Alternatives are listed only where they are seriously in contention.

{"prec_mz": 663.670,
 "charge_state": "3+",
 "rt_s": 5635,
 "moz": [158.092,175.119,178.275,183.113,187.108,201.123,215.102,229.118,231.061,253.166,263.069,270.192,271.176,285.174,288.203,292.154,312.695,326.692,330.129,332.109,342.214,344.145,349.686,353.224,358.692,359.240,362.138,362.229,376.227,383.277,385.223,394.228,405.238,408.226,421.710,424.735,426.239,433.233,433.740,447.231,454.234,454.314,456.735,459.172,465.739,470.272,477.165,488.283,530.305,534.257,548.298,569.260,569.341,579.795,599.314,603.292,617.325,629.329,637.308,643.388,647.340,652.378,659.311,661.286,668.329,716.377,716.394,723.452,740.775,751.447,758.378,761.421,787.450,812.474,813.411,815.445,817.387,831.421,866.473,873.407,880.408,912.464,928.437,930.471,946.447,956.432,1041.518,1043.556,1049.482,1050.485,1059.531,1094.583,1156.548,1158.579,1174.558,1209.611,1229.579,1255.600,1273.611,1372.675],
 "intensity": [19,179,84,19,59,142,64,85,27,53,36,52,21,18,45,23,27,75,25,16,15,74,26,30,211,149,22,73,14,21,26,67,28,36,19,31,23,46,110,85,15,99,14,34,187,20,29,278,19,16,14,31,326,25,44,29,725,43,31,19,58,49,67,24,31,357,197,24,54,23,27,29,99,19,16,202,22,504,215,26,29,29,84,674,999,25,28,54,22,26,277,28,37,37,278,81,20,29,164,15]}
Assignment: LRLADM(+15.99)VDIDDVEEALR
Confidence: 0.99
Modifications: oxidation on M6
Formula: C83H141N23O31S
Explained intensity: 84%
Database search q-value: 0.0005
Protein match: DNA replication licensing factor MCM7 (MCM7, P38132)
Location: 702-718
Assigned peaks: y1-NH3 = 158.092 | y1 = 175.119 | internal-VD-CO = 187.108 | internal-DI-CO = 201.123 | internal-VD = 215.102 | internal-DI = 229.118 | internal-DD = 231.061 | b2-NH3 = 253.166 | internal-DM(+15.99) = 263.069 | b2 = 270.192 | y2-NH3 = 271.176 | b5++ = 285.174 | y2 = 288.203 | internal-DDV = 330.129 | y3-NH3 = 342.214 | internal-DID = 344.145 | b6-H2O++ = 349.686 | b6++ = 358.692 | y3 = 359.240 | internal-DM(+15.99)V = 362.138 | b3 = 383.277 | b7++ = 408.226 | b4 = 454.314 | b8-H2O++ = 456.735 | internal-DIDD = 459.172 | b8++ = 465.739 | y4-H2O = 470.272 | internal-DM(+15.99)VD = 477.165 | y4 = 488.283 | b5 = 569.341 | b10++ = 579.795 | y5-H2O = 599.314 | y5 = 617.325 | b11++ = 637.308 | b6-CH4SO = 652.378 | b6 = 716.377 | y6 = 716.394 | b7-CH4SO = 751.447 | a7 = 787.450 | y7-H2O = 813.411 | b7 = 815.445 | y7 = 831.421 | b8-CH4SO = 866.473 | b8-H2O = 912.464 | y8-H2O = 928.437 | b8 = 930.471 | y8 = 946.447 | y9-H2O = 1041.518 | b9 = 1043.556 | y9 = 1059.531 | b10-CH4SO = 1094.583 | y10-H2O = 1156.548 | b10 = 1158.579 | y10 = 1174.558 | b11-CH4SO = 1209.611 | b11-H2O = 1255.600 | b11 = 1273.611 | b12 = 1372.675

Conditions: Sample organism: Saccharomyces cerevisiae. Digestion: trypsin. Note that the instrument was Orbitrap Fusion Lumos.